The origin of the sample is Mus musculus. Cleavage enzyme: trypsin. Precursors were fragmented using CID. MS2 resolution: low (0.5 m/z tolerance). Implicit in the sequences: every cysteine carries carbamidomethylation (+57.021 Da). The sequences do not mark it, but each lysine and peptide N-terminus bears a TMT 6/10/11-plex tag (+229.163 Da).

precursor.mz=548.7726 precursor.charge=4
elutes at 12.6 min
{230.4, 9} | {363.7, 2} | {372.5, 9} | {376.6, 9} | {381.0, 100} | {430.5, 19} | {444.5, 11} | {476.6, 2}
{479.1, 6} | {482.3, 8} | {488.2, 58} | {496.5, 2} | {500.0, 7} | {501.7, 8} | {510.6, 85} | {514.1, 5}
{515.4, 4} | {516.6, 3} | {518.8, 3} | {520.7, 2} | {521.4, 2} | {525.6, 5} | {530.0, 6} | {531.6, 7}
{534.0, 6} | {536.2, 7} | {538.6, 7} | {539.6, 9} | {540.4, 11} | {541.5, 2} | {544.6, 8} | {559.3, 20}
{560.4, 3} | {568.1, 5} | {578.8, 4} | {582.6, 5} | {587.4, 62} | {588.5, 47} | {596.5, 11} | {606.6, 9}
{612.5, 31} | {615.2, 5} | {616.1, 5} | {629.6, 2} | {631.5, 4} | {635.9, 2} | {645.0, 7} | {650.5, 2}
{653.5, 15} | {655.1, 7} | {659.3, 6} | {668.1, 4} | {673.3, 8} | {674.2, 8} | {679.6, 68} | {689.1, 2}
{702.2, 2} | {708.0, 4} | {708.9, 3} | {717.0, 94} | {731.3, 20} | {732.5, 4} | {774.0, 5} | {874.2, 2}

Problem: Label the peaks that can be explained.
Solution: 376.6 is y1; 381.0 is y4++; 430.5 is b2; 444.5 is b6++; 488.2 is y11+++; 510.6 is y7++; 530.0 is b8++; 544.6 is p-H2O++++; 559.3 is b3; 560.4 is b3 13C; 568.1 is y8++; 587.4 is b9++; 596.5 is y9++; 606.6 is b15+++; 653.5 is y10++; 717.0 is b12++; 731.3 is b5 or y11++; 774.0 is b13++

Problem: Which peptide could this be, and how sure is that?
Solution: AEEGDRNGDGSDNNRK (confidence 99%)

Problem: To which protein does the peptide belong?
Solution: A-kinase anchor protein 7 isoform alpha (Akap7, O55074), residues 66 to 81.